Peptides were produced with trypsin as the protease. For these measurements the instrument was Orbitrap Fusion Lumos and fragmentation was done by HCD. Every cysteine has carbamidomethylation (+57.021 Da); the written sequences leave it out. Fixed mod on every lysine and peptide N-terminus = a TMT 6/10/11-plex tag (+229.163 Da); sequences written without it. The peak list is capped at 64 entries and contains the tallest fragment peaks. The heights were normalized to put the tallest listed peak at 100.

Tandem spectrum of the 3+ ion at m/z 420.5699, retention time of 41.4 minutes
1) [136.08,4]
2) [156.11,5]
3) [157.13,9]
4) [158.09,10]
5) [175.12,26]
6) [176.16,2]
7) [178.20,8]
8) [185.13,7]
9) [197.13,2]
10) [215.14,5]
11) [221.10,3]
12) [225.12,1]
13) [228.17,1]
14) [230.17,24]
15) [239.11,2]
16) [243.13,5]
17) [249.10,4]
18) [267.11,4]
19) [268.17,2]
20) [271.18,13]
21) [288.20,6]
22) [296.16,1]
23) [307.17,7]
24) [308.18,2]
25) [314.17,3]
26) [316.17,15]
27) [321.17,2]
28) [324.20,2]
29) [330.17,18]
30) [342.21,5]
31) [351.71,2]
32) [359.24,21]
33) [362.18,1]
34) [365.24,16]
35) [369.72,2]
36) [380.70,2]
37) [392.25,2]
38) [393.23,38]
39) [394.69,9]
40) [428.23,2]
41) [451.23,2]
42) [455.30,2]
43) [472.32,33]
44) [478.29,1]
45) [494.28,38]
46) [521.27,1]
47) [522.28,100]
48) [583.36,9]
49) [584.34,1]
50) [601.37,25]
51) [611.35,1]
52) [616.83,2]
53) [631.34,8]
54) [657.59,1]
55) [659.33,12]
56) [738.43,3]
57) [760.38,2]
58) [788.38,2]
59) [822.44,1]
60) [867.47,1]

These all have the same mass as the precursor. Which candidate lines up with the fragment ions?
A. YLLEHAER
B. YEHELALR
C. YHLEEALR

Answer: B
For the b and y ions, the match counts are 3 for A, 15 for B and 6 for C.

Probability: 0.99
Explained peaks: 175.12 = y1; 288.20 = y2; 359.24 = y3; 472.32 = y4; 601.37 = y5; 738.43 = y6; 369.72 = y6^2; 867.47 = y7; 393.23 = b1; 522.28 = b2; 659.33 = b3; 330.17 = b3^2; 788.38 = b4; 394.69 = b4^2; 451.23 = b5^2; 158.09 = y1-NH3; 271.18 = y2-NH3; 342.21 = y3-NH3; 455.30 = y4-NH3; 583.36 = y5-H2O; 584.34 = y5-NH3; 321.17 = b3-H2O^2; 365.24 = a1; 494.28 = a2; 631.34 = a3; 760.38 = a4; 157.13 = int LA-CO; 185.13 = int LA; 215.14 = int EL-CO; 225.12 = int EL-H2O; 239.11 = int EH-CO; 243.13 = int EL; 249.10 = int EH-H2O; 267.11 = int EH; 296.16 = int ELA-H2O; 314.17 = int ELA; 136.08 = immonium Y; 230.17 = cleaved tag